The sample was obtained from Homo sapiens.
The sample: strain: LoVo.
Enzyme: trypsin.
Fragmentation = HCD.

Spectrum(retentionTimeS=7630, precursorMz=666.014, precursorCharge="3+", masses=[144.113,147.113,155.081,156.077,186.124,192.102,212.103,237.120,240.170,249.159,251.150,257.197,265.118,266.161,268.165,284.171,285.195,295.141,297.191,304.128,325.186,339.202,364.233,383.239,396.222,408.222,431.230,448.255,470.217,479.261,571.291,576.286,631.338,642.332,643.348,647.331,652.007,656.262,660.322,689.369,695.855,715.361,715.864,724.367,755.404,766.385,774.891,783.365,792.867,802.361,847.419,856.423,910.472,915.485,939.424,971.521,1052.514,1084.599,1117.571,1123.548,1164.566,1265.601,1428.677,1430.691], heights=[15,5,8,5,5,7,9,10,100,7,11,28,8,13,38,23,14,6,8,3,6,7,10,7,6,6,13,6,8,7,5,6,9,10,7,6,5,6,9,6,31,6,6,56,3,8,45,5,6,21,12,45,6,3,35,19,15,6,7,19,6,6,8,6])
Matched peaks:
147.113	y1
284.171	y2
383.239	y3
642.332	y5
802.361	y6
939.424	y7
470.217	y7++
1052.514	y8
1123.548	y9
647.331	y11++
695.855	y12++
724.367	y13++
774.891	y14++
856.423	y15++
285.195	b2
448.255	b3
266.161	y2-H2O
1430.691	y13-NH3
766.385	y14-NH3++
847.419	y15-H2O++
268.165	b2-NH3
431.230	b3-NH3
144.113	a1
257.197	a2
155.081	int. GP
212.103	int. GPG
251.150	int. IH
265.118	int. YT
325.186	int. GPGL
339.202	int. PGLA
Best match: [Carbamyl]-KLYTGPGLAIHC[Carbamidomethyl]MQVHK, 99%
Modified residues: carbamylation on the N-terminus and carbamidomethylation on C12
Elemental formula: C88H142N26O23S2
Calculated mass: 1995.0183 Da
Protein: BUB3-interacting and GLEBS motif-containing protein ZNF207 (ZNF207, O43670)
Location: 43-59
Protein's organism: Homo sapiens
Neutral mass: 1995.020 Da